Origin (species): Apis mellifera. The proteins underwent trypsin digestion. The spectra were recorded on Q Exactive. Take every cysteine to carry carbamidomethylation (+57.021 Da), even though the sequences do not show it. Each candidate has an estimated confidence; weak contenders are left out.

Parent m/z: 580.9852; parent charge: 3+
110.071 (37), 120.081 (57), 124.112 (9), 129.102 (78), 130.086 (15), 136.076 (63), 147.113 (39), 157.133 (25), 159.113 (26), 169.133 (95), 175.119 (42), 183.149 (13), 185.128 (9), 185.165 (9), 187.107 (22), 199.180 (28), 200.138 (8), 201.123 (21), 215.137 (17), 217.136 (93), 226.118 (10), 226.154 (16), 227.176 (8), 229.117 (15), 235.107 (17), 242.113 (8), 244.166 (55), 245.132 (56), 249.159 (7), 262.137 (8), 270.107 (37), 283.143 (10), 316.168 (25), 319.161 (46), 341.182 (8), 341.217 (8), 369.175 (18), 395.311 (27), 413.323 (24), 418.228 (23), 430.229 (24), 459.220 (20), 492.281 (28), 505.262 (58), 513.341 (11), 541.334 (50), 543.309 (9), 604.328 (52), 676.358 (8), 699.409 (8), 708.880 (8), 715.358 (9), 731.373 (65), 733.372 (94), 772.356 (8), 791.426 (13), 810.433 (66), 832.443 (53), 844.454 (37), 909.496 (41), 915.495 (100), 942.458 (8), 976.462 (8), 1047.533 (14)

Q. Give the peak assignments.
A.
- 129.10: y1-H2O
- 130.09: y1-NH3
- 147.11: y1
- 200.14: b2
- 262.14: y2
- 270.11: internal PGD
- 319.16: y3
- 369.18: internal VPGD
- 418.23: y4
- 505.26: y5
- 513.34: a5
- 541.33: b5
- 604.33: y6
- 715.36: y7-H2O
- 733.37: y7
- 810.43: b8
- 832.44: y8
- 909.50: b9

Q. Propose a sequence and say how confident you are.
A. AKEIVPGDVVEVSVGDK
Certainty: 0.99

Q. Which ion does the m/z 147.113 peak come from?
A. m/z 147.113 = y1; the last residue (K), charge 1+.

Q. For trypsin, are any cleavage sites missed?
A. It contains 1, located after K2.